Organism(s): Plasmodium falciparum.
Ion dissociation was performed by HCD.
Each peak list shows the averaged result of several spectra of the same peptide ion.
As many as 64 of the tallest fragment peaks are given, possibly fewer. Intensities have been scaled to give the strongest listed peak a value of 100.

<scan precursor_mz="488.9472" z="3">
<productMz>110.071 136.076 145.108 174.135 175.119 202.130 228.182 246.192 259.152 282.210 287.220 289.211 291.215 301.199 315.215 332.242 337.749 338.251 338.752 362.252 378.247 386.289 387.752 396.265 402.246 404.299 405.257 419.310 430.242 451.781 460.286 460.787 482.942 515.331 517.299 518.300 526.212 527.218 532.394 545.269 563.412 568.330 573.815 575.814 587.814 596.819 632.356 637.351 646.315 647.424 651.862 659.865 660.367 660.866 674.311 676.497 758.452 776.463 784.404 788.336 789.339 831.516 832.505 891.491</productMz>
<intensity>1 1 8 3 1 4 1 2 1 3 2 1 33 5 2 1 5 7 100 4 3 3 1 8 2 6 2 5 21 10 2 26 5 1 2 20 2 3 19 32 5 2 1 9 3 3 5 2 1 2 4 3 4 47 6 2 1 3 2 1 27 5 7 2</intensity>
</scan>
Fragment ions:
- 291.215: y1+ +K(itraq4)
- 563.412: y2+ +K(itraq4)
- 282.210: y2++
- 676.497: y3+ +L
- 338.752: y3++
- 396.265: y4++ +D
- 460.787: y5++ +E
- 518.300: y6++ +D
- 575.814: y7++ +D
- 632.356: y8++ +I
- 202.130: b1+ +(itraq4)-G
- 315.215: b2+ +I
- 430.242: b3+ +D
- 545.269: b4+ +D
- 674.311: b5+ +E
- 789.339: b6+ +D
- 587.814: b8++ +LK(itraq4)
- 387.752: y4-NH3++
- 451.781: y5-H2O++
- 174.135: a1+
- 287.220: a2+
- 402.246: a3+
- 646.315: a5+
- 482.942: parent-H2O+++
- 386.289: internal LK(itraq4)
- 145.108: cleaved tag
Rank 1: (itraq4)-GIDDEDLK(itraq4)K(itraq4)
Probability: 99%
Elemental formula: C55[13C]9H109N14[15N]3O21 | Calculated mass: 1463.8197 Da | Bonds covered: 8 of 8 | Residues whose order the peaks leave open: none